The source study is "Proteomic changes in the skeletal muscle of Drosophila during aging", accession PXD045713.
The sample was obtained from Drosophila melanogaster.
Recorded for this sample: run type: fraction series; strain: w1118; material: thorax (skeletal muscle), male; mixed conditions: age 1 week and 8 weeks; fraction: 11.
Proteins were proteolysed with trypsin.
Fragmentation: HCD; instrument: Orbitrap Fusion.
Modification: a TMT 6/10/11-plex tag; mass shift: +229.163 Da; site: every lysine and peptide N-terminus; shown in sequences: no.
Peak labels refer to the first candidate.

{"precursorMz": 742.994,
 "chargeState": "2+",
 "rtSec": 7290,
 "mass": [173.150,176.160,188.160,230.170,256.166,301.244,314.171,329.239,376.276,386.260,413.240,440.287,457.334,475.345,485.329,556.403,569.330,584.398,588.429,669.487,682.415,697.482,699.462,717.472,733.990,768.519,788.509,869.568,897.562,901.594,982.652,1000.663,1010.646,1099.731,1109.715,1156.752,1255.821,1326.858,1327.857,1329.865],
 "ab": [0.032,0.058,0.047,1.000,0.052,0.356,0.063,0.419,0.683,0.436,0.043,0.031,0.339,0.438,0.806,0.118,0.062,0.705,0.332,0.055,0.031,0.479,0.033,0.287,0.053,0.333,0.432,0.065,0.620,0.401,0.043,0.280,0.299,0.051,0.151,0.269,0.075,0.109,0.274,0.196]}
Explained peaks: whole tag (230.170), b3 (485.329), b4 (584.398), y1 (376.276), b7 (897.562), b5 (697.482), y2 (475.345), b2 (386.260), y5 (788.509), b1 (329.239), y6 (901.594), a1 (301.244), a3 (457.334), b6 (768.519), y3 (588.429), b8 (1010.646), y4 (717.472), y7 (1000.663), y9 (1156.752), b9 (1109.715), a4 (556.403), a7 (869.568), int(LAE) (314.171), a5 (669.487), prec-H2O 2+ (733.990), int(GVV) (256.166), y8 (1099.731), y7-H2O (982.652), int(VLAE) (413.240), y4-H2O (699.462)
Matches:
1. VGVVLAEIVK (0.99)
Mods: only the fixed ones
Theoretical neutral mass: 1483.9743 Da
Protein match: Fasciclin-1 (Fas1, P10674)
Organism: Drosophila melanogaster
Neutral mass: 1483.973 Da
Residues the ladder does not order: none